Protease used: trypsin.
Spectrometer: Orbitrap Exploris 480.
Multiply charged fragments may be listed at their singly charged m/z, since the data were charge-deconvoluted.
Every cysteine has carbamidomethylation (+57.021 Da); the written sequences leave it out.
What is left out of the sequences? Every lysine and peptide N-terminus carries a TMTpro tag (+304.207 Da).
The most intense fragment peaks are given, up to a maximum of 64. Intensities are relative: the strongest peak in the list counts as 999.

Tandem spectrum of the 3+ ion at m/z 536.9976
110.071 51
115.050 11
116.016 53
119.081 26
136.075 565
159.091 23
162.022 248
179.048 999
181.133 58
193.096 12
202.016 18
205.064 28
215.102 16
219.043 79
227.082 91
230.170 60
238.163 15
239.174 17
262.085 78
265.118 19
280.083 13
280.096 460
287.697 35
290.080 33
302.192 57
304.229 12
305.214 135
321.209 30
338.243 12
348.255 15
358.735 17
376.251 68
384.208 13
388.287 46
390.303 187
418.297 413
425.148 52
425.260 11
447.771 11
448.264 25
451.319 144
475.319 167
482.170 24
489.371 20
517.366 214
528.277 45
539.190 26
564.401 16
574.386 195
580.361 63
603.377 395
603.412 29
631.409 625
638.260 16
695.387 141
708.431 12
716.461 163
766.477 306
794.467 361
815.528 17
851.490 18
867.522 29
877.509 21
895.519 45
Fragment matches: 451.319 [y(1)] | 580.361 [y(2)] | 695.387 [y(3)] | 376.251 [b(1)] | 475.319 [b(2)] | 603.377 [b(3)] | 716.461 [b(4)] | 815.528 [b(5)] | 348.255 [a(1)] | 305.214 [tag ion]
Suggested sequence: AVQIVVDEK (prob. 0.99)
Formula: C60[13C]14H127N13[15N]4O21
Monoisotopic mass: 1607.9744 Da
Mass error: -2.1 ppm
Explained intensity: 18%
Bond coverage: 8 of 8
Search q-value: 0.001
Precursor neutral mass: 1607.971 Da